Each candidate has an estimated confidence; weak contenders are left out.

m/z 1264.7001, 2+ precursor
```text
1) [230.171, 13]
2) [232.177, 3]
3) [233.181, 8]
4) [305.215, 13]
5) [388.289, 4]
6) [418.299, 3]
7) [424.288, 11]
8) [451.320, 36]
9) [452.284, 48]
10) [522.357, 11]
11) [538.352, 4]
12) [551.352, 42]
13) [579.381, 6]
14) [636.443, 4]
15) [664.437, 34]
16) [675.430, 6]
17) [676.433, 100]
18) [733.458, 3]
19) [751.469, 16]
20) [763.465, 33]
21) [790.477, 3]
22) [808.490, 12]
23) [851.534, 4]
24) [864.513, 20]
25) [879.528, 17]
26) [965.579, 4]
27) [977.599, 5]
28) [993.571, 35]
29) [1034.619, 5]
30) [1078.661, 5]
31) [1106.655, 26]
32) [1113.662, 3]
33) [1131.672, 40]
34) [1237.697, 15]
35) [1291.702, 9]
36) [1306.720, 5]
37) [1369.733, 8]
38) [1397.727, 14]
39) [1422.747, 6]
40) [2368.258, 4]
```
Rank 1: [+304.2071]-FVLSGANIMC[+57.0215]PGLTSPGAK[+304.2071]
Certainty: 99%
Molecular formula: C100[13C]14H188N24[15N]4O31S2
Calculated mass: 2527.3788 Da
Precursor mass error: +2.7 ppm
Bond coverage: 18 of 18
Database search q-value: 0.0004
Observed mass: 2527.386 Da
Stretches of unproven order: none
Peak assignments:
```text
1) [230.171, 13] (?)
2) [232.177, 3] (?)
3) [233.181, 8] (?)
4) [305.215, 13] (intact tag)
5) [388.289, 4] (?)
6) [418.299, 3] (?)
7) [424.288, 11] (a1)
8) [451.320, 36] (y1)
9) [452.284, 48] (b1)
10) [522.357, 11] (y2)
11) [538.352, 4] (?)
12) [551.352, 42] (b2)
13) [579.381, 6] (y3)
14) [636.443, 4] (a3)
15) [664.437, 34] (b3)
16) [675.430, 6] (?)
17) [676.433, 100] (y4)
18) [733.458, 3] (b4-H2O)
19) [751.469, 16] (b4)
20) [763.465, 33] (y5)
21) [790.477, 3] (b5-H2O)
22) [808.490, 12] (b5)
23) [851.534, 4] (a6)
24) [864.513, 20] (y6)
25) [879.528, 17] (b6)
26) [965.579, 4] (a7)
27) [977.599, 5] (y7)
28) [993.571, 35] (b7)
29) [1034.619, 5] (y8)
30) [1078.661, 5] (a8)
31) [1106.655, 26] (b8)
32) [1113.662, 3] (y9-H2O)
33) [1131.672, 40] (y9)
34) [1237.697, 15] (b9)
35) [1291.702, 9] (y10)
36) [1306.720, 5] (?)
37) [1369.733, 8] (a10)
38) [1397.727, 14] (b10)
39) [1422.747, 6] (y11)
40) [2368.258, 4] (?)
```

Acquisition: Sample from Homo sapiens. Thermal proteome profiling of 20 childhood B cell precursor acute lymphoblastic leukemia cell lines was used to detect functional proteoform groups from peptide melting curves and to link proteoform thermal stability to drug sensitivity. Each TMTpro 16-plex set combines eight heating temperatures (41–63 °C) of two cell lines and was deeply fractionated by HiRIEF before LC-MS/MS. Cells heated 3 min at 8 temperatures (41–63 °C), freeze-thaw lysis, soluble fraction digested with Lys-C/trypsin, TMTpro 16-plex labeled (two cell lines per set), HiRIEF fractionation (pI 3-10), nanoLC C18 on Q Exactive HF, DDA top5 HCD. Recorded for this sample: material: cells; health: childhood B cell precursor acute lymphoblastic leukemia; extract: soluble protein after heat treatment; fraction: 56. Proteolysis was carried out with trypsin. Mass spectrometer Q Exactive HF, fragmentation HCD.